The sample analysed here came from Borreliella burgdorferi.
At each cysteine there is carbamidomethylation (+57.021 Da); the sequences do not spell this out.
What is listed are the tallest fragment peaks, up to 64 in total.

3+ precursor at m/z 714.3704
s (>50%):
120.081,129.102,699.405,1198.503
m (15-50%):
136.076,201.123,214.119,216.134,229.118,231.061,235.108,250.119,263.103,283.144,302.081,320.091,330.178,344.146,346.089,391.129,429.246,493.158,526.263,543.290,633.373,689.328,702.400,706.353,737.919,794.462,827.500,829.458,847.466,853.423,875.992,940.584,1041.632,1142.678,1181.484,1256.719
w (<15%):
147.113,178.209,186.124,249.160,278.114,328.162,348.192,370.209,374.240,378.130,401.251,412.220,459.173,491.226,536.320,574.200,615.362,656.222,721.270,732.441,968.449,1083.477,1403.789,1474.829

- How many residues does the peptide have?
  Number of residues: 19.

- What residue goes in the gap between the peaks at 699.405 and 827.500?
  The separation is 128.095, consistent with lysine (K) at residue mass 128.095.

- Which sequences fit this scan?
  N(deam)GM(ox)AYIAFNTTIKPLDNLK 99%

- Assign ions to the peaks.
  120.081: Imm-F
129.102: y1-18
136.076: Imm-Y
147.113: y1
302.081: b3-18
320.091: b3
348.192: internal AYI
374.240: y3
391.129: b4
699.405: y6
702.400: y12^2+
737.919: y13^2+
794.462: y14^2+
827.500: y7
875.992: y15^2+
940.584: y8
1041.632: y9
1142.678: y10
1256.719: y11
1403.789: y12
1474.829: y13

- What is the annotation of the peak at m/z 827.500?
  The ion at m/z 827.500 is y7, corresponding to the last 7 residues (KPLDNLK), charge 1+.